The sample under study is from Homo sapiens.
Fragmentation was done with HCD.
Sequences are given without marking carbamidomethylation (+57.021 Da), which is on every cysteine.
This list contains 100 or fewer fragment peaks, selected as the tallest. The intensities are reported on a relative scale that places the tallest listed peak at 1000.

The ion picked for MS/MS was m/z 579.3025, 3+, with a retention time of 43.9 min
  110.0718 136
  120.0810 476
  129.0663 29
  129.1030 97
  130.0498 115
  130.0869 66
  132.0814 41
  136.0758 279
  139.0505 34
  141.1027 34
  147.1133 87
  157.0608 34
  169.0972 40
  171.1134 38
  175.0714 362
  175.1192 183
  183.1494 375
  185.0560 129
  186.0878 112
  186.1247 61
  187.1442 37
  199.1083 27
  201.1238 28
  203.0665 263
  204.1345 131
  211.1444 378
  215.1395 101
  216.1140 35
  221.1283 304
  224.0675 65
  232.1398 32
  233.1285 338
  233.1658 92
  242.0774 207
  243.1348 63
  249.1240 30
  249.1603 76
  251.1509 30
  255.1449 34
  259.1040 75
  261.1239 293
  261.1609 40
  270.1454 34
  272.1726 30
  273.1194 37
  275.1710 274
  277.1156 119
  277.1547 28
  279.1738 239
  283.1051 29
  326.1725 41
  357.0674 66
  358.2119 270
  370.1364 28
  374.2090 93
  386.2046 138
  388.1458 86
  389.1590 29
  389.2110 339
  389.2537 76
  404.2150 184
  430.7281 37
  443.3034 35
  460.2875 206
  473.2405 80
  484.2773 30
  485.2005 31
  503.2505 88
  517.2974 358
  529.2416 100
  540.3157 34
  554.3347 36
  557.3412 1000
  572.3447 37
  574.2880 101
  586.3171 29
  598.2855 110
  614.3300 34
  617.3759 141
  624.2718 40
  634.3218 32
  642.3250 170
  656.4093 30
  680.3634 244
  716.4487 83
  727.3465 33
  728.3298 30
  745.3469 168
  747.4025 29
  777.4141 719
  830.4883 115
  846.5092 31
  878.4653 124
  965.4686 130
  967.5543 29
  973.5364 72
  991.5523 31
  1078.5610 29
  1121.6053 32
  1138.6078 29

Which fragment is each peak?
imm F (120.08), internal AG (129.07), y1-H2O (129.10), y1-NH3 (130.09), imm Y (136.08), y1 (147.11), internal TP-CO (171.11), a2 (175.07), internal PL-CO (183.15), b2-H2O (185.06), internal GQ (186.09), y2-H2O (186.12), internal LT-CO (187.14), internal TP (199.11), b2 (203.07), y2 (204.13), internal PL (211.14), internal LT (215.14), internal PY-CO (233.13), internal LF-CO (233.17), b3-H2O (242.08), internal IE (243.13), internal YI-CO (249.16), internal PY (261.12), internal LF (261.16), internal SGQ (273.12), y3 (275.17), internal YI (277.15), internal PLF (358.21), b4-H2O (370.14), internal PYI (374.21), y4-H2O (386.20), b4 (388.15), y7++ (389.21), y4 (404.22), y8-H2O++ (430.73), b5 (485.20), internal PYIE (503.25), y5 (517.30), internal PLFLT (572.34), internal PYIEA (574.29), b6 (598.29), y6 (680.36), b7-H2O (727.35), b7-NH3 (728.33), b7 (745.35), y7 (777.41), y8 (878.47), y9-H2O (973.54), y9 (991.55), y10-NH3 (1121.61), y10 (1138.61)

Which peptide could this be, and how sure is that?
DSGQPLFLTPYIEAGK, 0.99

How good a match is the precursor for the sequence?
Compared with the calculated m/z (579.3016), the error amounts to +1.6 ppm.

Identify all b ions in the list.
b2, b4, b5, b6 and b7.

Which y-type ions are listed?
y1, y2, y3, y4, y5, y6, y7, y8, y9 and y10.

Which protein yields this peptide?
Probable serine carboxypeptidase CPVL (CPVL, Q9H3G5), residues 38 to 53.